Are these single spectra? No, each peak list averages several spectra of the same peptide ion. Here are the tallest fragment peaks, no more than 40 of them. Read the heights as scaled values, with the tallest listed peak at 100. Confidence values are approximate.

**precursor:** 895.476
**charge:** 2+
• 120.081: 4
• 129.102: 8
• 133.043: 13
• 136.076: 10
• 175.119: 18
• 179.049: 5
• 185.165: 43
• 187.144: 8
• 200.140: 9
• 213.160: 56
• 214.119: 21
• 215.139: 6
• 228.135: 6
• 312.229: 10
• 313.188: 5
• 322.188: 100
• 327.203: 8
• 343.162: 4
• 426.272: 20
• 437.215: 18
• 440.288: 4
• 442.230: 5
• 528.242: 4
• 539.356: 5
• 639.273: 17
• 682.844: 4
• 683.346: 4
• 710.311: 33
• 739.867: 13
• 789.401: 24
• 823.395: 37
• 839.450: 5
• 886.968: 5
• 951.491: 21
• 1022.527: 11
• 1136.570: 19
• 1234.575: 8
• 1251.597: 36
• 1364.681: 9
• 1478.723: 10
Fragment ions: imm(F) = 120.081 | y1 = 175.119 | a2 = 185.165 | int. AK = 200.140 | b2 = 213.160 | int. VN = 214.119 | int. NI = 228.135 | b3 = 312.229 | int. VVN = 313.188 | y2 = 322.188 | int. VNI = 327.203 | int. NID = 343.162 | b4 = 426.272 | y3 = 437.215 | int. VNID = 442.230 | b5 = 539.356 | y5 = 639.273 | y12^2 = 682.844 | y12^2 13C = 683.346 | y6 = 710.311 | y13^2 = 739.867 | y14^2 = 789.401 | y7 = 823.395 | precursor-NH3^2 = 886.968 | y8 = 951.491 | y9 = 1022.527 | y10 = 1136.570 | y11-NH3 = 1234.575 | y11 = 1251.597 | y12 = 1364.681 | y13 = 1478.723
Leading candidate: LVVNIDNAKLASDDFR, 0.99
Molecular formula: C78H128N22O26; Share of listed intensity explained: 90%; Bonds covered: 13 of 15; From protein: Keratin, type I cuticular Ha4 (KRT34, O76011); Residues: 127-142

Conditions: The sample is from Homo sapiens. These are HCD spectra.